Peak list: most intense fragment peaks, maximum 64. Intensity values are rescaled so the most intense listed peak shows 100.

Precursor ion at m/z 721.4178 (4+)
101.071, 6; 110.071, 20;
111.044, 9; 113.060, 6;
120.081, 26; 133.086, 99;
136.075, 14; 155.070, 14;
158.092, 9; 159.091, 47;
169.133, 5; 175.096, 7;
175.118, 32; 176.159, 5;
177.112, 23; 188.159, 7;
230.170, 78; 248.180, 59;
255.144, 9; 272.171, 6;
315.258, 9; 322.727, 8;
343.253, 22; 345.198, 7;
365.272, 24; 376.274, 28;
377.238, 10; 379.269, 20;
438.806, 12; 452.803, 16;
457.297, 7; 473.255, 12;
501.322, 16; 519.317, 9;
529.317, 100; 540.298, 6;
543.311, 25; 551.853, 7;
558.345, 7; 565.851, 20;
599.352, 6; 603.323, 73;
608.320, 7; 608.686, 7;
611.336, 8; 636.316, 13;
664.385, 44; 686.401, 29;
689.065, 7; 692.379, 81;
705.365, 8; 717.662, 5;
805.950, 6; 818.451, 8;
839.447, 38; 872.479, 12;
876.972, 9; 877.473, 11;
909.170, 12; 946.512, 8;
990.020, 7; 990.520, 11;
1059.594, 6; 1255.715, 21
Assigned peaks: 175.118 is y1 +R | 705.365 is y6 | 818.451 is y7 +I | 946.512 is y8 +Q | 1059.594 is y9 +I | 1255.715 is y11 +PV | 876.972 is y15²⁺ | 990.020 is y17²⁺ +PE | 322.727 is b2²⁺ +(+229.16)-K(+229.16)G | 379.269 is b3²⁺ +I | 452.803 is b4²⁺ +F | 565.851 is b6²⁺ +PE | 543.311 is b10³⁺ | 608.686 is b12³⁺ +PV | 689.065 is b14³⁺ +IQ | 158.092 is y1-NH3 | 805.950 is b10-NH3²⁺ | 101.071 is immonium Q | 120.081 is immonium F | 230.170 is tag ion | 877.473 is y15²⁺ 13C | 990.520 is y17²⁺ 13C
First choice: (+229.16)-K(+229.16)GIFPEPERDPVIQIC(+57.02)SLGLR
Estimated confidence: 0.90
Molecular formula: C124[13C]8H218N32[15N]2O35S; Precursor mass error: +5.8 ppm; Bonds covered: 10 of 20; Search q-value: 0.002; Precursor neutral mass: 2881.642 Da; Order taken from the database: K1-G2, P5-E6, P7-D10, P11-V12, C16-L20

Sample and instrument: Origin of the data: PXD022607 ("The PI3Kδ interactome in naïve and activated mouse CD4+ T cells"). The specimen is from Mus musculus. Experimental condition: material: CD4+ T cell blasts; extract: streptavidin affinity purification; mixed: p110δ-AviTag vs control pull-down, unstimulated vs TCR-stimulated. Digest: trypsin. The peptide ions were fragmented by HCD; the mass spectrometer was Q Exactive Plus.